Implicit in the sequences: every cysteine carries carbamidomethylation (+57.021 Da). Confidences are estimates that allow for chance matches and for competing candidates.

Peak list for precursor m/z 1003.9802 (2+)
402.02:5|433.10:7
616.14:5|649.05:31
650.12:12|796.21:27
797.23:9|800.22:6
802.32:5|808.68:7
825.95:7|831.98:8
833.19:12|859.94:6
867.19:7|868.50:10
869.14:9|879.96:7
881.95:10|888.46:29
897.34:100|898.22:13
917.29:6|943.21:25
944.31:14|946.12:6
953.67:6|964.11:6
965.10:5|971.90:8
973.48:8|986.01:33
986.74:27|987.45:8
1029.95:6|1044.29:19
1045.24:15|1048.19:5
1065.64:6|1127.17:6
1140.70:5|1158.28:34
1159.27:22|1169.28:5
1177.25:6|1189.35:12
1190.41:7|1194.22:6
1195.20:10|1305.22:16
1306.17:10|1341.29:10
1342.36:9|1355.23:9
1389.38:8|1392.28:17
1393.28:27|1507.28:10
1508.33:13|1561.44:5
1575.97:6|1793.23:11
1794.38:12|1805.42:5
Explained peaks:
m/z 800.22: b8-18
m/z 1189.35: y10
m/z 1190.41: y10 isotope
Call: FADIGNTVTM(ox)QYEGGLFK
Assignment confidence: low
Observed mass: 2005.946 Da

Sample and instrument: Source species: Ceratopteris richardii. Experimental condition: run type: fraction series; material: frond extract; extract: native extract, size exclusion chromatography. Proteins were cut into peptides with trypsin. Instrument = Orbitrap Fusion. Fragments were measured at unit resolution, so match them within 0.5 m/z.